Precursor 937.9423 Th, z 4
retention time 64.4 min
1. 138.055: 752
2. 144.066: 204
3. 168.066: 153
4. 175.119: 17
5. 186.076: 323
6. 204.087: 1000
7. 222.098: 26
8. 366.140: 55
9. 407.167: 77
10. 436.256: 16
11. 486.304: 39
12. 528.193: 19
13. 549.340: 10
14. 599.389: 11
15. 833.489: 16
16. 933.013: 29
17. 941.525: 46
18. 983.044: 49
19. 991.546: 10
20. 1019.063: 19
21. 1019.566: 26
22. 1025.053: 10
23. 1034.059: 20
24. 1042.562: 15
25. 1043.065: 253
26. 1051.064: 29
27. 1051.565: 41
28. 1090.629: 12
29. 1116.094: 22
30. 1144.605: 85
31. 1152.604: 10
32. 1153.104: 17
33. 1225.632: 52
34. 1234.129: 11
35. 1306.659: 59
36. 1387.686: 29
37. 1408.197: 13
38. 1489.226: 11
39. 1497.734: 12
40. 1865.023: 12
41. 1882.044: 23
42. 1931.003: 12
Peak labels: y1 +R (175.12) | y4 +PTL (486.30) | y5 +L (599.39) | y7 +SF (833.49) | y10 +GSL (1090.63) | b1 +(+304.21)-M (436.26) | b2 +I (549.34) | HexNAc fragment (138.06) | HexNAc fragment (144.07) | HexNAc-2H2O (168.07) | HexNAc-H2O (186.08) | HexNAc (204.09) | HexHexNAc (366.14) | Hex2HexNAc (528.19) | Y0^2 (941.53) | Y1^2 (1043.07) | Y2^2 (1144.61) | Y3^2 (1225.63) | Y4^2 (1306.66) | Y5^2 (1387.69) | Y0 (1882.04)
Best candidate: (+304.21)-MIENGSLSFLPTLR, glycosylated (about 1867 Da of glycan, composition uncertain)
Certainty: high

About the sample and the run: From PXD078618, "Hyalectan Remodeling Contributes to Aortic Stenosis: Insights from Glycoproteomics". Sampled organism(s): Homo sapiens. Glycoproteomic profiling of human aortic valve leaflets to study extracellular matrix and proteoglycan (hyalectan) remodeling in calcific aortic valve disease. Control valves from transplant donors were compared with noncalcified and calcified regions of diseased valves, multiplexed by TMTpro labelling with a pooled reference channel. Enzyme used for proteolysis: trypsin. The instrument in this experiment was Orbitrap Ascend; ions were fragmented by HCD.